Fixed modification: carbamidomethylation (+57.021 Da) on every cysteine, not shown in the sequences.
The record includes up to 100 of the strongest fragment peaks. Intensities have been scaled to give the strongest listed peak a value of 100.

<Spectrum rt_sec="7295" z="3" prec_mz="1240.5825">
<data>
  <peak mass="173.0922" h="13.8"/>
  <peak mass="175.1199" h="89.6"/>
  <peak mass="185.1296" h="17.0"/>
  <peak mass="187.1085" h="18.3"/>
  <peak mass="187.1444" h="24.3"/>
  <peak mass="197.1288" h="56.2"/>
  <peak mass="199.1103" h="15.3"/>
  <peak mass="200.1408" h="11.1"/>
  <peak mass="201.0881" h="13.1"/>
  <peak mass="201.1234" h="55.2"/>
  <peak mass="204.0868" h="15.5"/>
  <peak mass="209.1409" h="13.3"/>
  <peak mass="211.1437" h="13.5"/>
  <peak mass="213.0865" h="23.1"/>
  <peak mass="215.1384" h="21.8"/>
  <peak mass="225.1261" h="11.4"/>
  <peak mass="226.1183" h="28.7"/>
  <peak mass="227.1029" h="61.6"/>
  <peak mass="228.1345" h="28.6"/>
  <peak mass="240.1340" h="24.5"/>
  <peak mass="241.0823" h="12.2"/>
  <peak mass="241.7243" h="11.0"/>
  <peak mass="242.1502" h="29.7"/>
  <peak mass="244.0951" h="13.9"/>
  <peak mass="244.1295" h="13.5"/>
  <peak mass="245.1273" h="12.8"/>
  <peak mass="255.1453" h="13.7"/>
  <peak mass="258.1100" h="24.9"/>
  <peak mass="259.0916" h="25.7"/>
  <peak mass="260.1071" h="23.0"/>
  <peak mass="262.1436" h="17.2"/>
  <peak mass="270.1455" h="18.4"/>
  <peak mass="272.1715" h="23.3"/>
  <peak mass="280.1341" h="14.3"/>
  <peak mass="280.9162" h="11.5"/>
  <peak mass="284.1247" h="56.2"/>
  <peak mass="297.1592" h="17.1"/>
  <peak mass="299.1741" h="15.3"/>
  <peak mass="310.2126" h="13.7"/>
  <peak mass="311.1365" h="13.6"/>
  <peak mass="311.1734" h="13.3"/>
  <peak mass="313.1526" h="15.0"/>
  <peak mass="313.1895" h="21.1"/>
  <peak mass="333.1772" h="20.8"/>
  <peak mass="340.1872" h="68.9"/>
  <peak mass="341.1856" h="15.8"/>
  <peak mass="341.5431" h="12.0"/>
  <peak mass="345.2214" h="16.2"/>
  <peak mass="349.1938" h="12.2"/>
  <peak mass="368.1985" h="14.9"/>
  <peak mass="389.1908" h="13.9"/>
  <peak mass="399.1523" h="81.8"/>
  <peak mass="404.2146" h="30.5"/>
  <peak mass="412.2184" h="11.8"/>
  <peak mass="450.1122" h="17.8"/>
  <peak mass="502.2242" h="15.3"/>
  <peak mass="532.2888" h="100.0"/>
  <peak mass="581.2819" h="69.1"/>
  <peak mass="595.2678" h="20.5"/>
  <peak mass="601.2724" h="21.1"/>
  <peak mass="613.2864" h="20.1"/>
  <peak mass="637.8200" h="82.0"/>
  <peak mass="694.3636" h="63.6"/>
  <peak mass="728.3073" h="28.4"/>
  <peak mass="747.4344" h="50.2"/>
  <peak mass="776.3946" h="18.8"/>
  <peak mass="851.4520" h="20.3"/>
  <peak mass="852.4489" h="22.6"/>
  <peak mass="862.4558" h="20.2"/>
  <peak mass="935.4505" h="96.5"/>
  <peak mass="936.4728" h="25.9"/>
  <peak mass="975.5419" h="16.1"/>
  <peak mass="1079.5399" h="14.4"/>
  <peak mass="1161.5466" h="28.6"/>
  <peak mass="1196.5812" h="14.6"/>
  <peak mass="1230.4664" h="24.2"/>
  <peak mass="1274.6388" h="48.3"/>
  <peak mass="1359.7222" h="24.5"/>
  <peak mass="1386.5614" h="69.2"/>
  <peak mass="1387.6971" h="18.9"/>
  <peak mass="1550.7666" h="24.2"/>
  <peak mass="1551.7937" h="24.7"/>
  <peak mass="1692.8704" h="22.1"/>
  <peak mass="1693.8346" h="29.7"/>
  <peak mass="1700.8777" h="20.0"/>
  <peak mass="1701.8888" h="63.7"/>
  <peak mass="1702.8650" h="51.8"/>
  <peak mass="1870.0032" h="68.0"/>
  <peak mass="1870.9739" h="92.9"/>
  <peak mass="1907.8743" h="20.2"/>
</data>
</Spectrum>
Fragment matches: y2 (262.1436); y3 (333.1772); y4 (404.2146); y10 (1230.4664); y12 (1386.5614); b7 (935.4505); b9 (1161.5466); b9^2 (581.2819); b10 (1274.6388); b10^2 (637.8200); b11 (1387.6971); b11^2 (694.3636); b12 (1550.7666); y2-18 (244.1295); b3-18^2 (187.1085); a11 (1359.7222); int AAD (258.1100); int PEL (340.1872); int ECC (450.1122)
Rank 1: RHPYFYAPELLYYAEEYKGVFTECCEAADK
Reliability: 90%
Alternative assignments: none
Formula: C171H239N39O51S2; Monoisotopic mass: 3718.6749 Da; Mass error: +13.7 ppm; Precursor neutral mass: 3718.726 Da; Stretches of unproven order: R1-A7, P8-E9, Y13-K18, G19-V20, F21-E26, D29-K30

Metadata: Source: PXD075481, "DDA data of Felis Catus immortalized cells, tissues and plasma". Species: Felis catus. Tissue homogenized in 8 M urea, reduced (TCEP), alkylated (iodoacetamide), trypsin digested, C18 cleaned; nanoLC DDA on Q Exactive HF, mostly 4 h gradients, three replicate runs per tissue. Recorded for this sample: material: brain tissue; health: healthy. Digestion was done with trypsin. Fragmentation: HCD; instrument: Q Exactive HF.